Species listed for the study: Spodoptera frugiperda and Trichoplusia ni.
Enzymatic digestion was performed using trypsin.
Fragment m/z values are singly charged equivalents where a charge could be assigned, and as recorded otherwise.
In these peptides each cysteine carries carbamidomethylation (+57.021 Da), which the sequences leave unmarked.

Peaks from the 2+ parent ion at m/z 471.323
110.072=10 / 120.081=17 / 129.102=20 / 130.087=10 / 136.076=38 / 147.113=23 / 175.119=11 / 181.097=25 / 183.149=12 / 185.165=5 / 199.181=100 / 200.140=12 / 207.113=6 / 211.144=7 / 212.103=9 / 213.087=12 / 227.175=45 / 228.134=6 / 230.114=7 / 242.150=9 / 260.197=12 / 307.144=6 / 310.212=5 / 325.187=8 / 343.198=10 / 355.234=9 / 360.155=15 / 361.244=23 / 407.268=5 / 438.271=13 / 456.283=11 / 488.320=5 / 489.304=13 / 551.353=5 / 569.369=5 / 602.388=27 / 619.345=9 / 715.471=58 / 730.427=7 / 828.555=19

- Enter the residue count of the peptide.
  Residue count: 8.

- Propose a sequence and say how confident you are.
  1) ILLLQTLK 99%

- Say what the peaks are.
  129.102 (y1-H2O), 130.087 (y1-NH3), 147.113 (y1), 199.181 (a2), 212.103 (int QT-H2O), 227.175 (b2), 230.114 (int QT), 242.150 (int LQ), 260.197 (y2), 325.187 (int LQT-H2O), 343.198 (int LQT), 355.234 (int LLQ), 361.244 (y3), 456.283 (int LLQT), 489.304 (y4), 602.388 (y5), 715.471 (y6), 828.555 (y7)

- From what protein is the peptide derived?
  E3 ubiquitin-protein ligase listerin (LOC126912747, A0A9R0EBW1, Spodoptera frugiperda), residues 515 to 522 (shared; other genes: 2).

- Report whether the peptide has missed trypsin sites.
  No missed cleavages.